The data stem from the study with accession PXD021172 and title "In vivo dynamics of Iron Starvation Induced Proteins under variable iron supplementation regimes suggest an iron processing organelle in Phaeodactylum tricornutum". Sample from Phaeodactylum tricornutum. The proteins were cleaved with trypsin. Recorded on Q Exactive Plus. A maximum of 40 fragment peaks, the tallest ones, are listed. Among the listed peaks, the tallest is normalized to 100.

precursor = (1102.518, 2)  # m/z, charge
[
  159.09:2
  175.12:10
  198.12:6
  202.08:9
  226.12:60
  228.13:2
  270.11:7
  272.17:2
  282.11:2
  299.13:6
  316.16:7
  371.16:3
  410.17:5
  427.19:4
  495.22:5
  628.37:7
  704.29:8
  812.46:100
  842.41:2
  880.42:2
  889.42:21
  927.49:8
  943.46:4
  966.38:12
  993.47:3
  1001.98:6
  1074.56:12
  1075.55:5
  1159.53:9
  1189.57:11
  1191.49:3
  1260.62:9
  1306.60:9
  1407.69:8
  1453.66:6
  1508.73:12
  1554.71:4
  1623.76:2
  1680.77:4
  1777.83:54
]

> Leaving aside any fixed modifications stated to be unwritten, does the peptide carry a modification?
No.

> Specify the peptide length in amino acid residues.
A total of 21 residues.

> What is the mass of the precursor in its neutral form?
Applying (m/z − 1.00728) × 2 yields 2203.021 Da.

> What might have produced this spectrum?
SNPQPGDTFADFDPSPSGLVR, probability 0.99

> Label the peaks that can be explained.
175.12	y1
628.37	y6
812.46	y8
927.49	y9
1074.56	y10
1189.57	y11
1260.62	y12
1407.69	y13
1508.73	y14
1623.76	y15
1680.77	y16
1777.83	y17
889.42	y17++
1001.98	y19++
202.08	b2
299.13	b3
427.19	b4
880.42	y17-H2O++
993.47	y19-NH3++
282.11	b3-NH3
410.17	b4-NH3
198.12	int PQ-CO
226.12	int PQ
270.11	int PGD
371.16	int PGDT
495.22	int PQPGD

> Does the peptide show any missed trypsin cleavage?
Zero missed sites.

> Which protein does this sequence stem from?
Uncharacterized protein (PHATRDRAFT_44924, B7FW47), residues 68 to 88.